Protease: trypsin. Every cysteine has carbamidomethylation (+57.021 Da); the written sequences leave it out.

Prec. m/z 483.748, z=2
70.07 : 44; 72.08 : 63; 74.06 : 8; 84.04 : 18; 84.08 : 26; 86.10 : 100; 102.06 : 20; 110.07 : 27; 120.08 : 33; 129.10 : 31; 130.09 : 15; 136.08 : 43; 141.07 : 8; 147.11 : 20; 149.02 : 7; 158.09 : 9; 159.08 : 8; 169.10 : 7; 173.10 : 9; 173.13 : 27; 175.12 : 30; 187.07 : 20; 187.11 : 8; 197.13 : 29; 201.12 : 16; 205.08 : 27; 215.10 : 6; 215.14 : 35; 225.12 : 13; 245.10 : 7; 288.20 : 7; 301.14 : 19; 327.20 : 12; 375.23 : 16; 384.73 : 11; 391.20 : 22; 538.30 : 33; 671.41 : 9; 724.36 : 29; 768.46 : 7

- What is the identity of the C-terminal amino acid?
  R, arginine.

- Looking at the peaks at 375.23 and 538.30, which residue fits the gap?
  Peak-to-peak difference 163.07; matches tyrosine (Y), residue mass 163.06.

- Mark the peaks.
  175.12: y1, 288.20: y2, 375.23: y3, 538.30: y4, 724.36: y6, 158.09: y1-NH3, 225.12: b2-H2O, 102.06: a1, 215.14: a2, 84.04: immonium E-H2O, 86.10: immonium L/I, 136.08: immonium Y

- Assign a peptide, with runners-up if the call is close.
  {"ELGEYSLR": 0.99}

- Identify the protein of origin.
  Putative aldehyde dehydrogenase (G4VN20), residues 495 to 502.